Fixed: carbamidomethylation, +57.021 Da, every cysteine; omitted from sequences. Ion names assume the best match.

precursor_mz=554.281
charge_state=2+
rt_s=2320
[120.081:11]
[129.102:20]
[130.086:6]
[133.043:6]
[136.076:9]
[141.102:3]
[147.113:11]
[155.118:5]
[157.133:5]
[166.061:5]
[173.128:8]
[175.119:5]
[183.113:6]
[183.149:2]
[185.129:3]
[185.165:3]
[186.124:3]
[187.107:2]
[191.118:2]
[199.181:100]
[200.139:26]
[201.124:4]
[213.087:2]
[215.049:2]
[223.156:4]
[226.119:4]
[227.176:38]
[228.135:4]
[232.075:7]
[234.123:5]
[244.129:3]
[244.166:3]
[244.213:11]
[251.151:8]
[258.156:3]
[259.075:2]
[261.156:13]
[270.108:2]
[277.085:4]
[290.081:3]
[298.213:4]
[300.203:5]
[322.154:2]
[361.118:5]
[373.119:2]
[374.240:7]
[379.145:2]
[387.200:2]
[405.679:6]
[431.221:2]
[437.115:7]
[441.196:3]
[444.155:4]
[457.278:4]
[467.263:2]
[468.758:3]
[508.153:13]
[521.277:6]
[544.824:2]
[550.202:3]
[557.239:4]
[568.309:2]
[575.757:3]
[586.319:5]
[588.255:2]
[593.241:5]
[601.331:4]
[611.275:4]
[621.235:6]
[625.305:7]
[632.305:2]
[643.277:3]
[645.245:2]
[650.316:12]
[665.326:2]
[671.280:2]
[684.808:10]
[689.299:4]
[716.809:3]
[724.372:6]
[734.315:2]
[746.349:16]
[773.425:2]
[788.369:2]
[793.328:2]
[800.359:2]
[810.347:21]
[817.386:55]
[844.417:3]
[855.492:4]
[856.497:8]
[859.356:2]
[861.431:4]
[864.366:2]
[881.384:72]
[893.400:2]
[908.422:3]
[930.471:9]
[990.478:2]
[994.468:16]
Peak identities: 147.11 -> y1, 261.16 -> y2, 374.24 -> y3, 521.28 -> y4, 650.32 -> y5, 810.35 -> y6, 405.68 -> y6++, 881.38 -> y7, 441.20 -> y7++, 994.47 -> y8, 227.18 -> b2, 298.21 -> b3, 734.32 -> b6, 129.10 -> y1-H2O, 130.09 -> y1-NH3, 244.13 -> y2-NH3, 457.28 -> y4-CH4SO, 586.32 -> y5-CH4SO, 632.31 -> y5-H2O, 746.35 -> y6-CH4SO, 793.33 -> y6-NH3, 817.39 -> y7-CH4SO, 864.37 -> y7-NH3, 930.47 -> y8-CH4SO, 199.18 -> a2, 157.13 -> int(LA-CO), 185.13 -> int(LA), 200.14 -> int(IN-CO), 228.14 -> int(IN), 232.08 -> int(AC), 259.08 -> int(EM[+15.9949]-H2O), 277.09 -> int(EM[+15.9949]), 290.08 -> int(CE), 361.12 -> int(ACE), 437.12 -> int(CEM[+15.9949]), 508.15 -> int(ACEM[+15.9949]), 550.20 -> int(CEM[+15.9949]I), 133.04 -> C(cam) immonium
Peptide call: LLACEM[+15.9949]INK
Certainty: 0.99
Modified residues: oxidation on M6
Calculated monoisotopic mass: 1106.5464 Da
Precursor neutral mass: 1106.547 Da
Residues the ladder does not order: none

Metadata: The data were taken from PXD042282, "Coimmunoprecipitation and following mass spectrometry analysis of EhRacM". The analysed material came from Entamoeba histolytica HM-1:IMSS. The digestion used trypsin. Instrument used: Orbitrap Fusion Lumos.